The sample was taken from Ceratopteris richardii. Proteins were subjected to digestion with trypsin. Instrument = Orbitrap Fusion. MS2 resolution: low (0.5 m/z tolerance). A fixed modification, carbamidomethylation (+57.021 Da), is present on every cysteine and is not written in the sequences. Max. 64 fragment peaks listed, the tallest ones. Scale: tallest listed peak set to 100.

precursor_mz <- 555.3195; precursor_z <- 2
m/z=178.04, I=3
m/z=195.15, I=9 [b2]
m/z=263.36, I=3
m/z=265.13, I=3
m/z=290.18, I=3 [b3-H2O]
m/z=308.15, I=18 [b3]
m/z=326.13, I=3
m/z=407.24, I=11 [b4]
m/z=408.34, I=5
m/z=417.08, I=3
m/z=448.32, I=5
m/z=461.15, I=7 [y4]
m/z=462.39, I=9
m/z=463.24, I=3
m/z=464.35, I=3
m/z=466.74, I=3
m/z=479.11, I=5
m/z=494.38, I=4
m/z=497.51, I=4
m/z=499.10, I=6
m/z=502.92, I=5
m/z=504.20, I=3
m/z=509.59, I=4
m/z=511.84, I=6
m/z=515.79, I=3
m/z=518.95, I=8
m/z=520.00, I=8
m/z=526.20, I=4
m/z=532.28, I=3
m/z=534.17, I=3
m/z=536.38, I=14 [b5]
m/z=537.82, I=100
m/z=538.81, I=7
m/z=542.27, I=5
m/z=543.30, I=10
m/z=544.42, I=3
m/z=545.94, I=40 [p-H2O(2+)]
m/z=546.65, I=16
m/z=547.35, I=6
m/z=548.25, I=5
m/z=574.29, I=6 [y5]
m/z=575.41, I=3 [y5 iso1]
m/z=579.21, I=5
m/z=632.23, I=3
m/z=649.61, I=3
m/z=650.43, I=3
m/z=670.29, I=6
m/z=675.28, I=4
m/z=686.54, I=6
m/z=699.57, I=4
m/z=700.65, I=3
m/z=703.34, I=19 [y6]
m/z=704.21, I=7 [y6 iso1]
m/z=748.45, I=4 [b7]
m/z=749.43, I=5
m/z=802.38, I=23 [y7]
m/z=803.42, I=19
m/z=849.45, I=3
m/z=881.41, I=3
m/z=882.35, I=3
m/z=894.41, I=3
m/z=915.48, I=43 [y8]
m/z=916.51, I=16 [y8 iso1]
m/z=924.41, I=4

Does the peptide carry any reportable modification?
No, there is none to report.

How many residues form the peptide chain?
A total of 10 residues.

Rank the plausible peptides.
GHLVELVNTK [high]

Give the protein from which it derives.
Polygalacturonase (KP509_37G027300, A0A8T2Q6N3), residues 195 to 204.

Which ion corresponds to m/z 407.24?
m/z 407.24 is assigned as b4, that is, the first 4 residues (GHLV), charge 1+.